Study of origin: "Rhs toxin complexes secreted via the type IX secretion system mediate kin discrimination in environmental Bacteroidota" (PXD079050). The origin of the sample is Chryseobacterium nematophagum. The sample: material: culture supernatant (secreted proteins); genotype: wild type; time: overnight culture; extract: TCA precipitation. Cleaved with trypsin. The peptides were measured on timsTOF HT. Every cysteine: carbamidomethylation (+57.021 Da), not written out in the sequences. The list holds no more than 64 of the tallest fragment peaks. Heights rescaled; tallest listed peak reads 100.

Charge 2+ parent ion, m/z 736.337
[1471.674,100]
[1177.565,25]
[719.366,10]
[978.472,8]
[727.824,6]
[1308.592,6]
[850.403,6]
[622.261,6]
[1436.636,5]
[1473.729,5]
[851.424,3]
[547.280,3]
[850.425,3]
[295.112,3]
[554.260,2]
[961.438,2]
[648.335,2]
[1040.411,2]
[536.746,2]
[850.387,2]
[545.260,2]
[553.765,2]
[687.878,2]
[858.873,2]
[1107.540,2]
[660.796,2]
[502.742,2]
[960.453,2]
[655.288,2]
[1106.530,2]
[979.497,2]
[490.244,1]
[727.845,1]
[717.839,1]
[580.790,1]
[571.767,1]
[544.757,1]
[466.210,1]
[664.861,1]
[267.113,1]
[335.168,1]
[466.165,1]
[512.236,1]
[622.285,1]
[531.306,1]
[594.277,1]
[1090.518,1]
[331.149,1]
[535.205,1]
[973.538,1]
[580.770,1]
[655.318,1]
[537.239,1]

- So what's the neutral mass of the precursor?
  1470.659 Da, obtained as 2 × (m/z − 1.00728).

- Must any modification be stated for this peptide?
  No modifications to list.

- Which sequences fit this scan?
    YMAQQMATDKER (99%)

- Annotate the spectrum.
  547.280 y4, 648.335 y5, 719.366 y6, 850.403 y7, 978.472 y8, 1106.530 y9, 553.765 y9++, 1177.565 y10, 1308.592 y11, 295.112 b2, 622.261 b5, 1040.411 b9, 960.453 y8-H2O, 961.438 y8-NH3, 544.757 y9-H2O++, 545.260 y9-NH3++, 580.770 y10-NH3++, 267.113 a2, 727.824 p-NH3++, 1107.540 y9 isotope

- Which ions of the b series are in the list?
  b2, b5 and b9.

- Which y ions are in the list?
  y4, y5, y6, y7, y8, y9, y10 and y11.

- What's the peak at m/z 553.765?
  The ion observed at m/z 553.765 is y9++. It represents the last 9 residues (QQMATDKER), charge 2+.

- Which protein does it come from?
  Dipeptidyl-peptidase (D1632_14850, A0A3M7L9F0), residues 548 to 559.